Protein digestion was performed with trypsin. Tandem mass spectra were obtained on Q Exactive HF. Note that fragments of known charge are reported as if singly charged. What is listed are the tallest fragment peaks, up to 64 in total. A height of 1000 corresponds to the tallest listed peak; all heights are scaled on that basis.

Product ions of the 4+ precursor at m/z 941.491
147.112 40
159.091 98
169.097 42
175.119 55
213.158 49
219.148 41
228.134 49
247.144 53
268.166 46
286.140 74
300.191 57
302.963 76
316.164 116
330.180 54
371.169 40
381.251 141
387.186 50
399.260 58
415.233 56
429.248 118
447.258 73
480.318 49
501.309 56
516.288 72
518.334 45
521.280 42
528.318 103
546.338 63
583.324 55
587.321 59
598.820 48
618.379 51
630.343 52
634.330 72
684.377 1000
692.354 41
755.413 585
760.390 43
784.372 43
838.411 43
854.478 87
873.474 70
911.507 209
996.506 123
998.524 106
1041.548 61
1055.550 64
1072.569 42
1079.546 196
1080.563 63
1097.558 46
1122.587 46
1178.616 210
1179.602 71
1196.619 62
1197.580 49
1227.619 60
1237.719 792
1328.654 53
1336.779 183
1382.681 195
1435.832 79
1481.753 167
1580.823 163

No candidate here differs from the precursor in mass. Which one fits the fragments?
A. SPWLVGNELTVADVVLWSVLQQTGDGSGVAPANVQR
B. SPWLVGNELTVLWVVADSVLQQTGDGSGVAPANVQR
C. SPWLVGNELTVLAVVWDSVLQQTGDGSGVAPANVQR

A, peptide SPWLVGNELTVADVVLWSVLQQTGDGSGVAPANVQR.

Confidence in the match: 0.99
Fragment ions: imm. W 159.091, internal AP 169.097, y1 175.119, internal LV 213.158, internal VQ 228.134, internal VAP 268.166, internal VAD 286.140, internal SVL 300.191, b3 371.169, internal TVAD 387.186, y4 516.288, b5 583.324, y5 587.321, y6 684.377, y7 755.413, y16-NH3²⁺ 784.372, y8 854.478, y9 911.507, b9 996.506, y10 998.524, y11 1055.550, b10-H2O 1079.546, b10 1097.558, b11-H2O 1178.616, b11-NH3 1179.602, b11 1196.619, y13 1227.619, y14 1328.654, b13 1382.681, b14 1481.753, b15 1580.823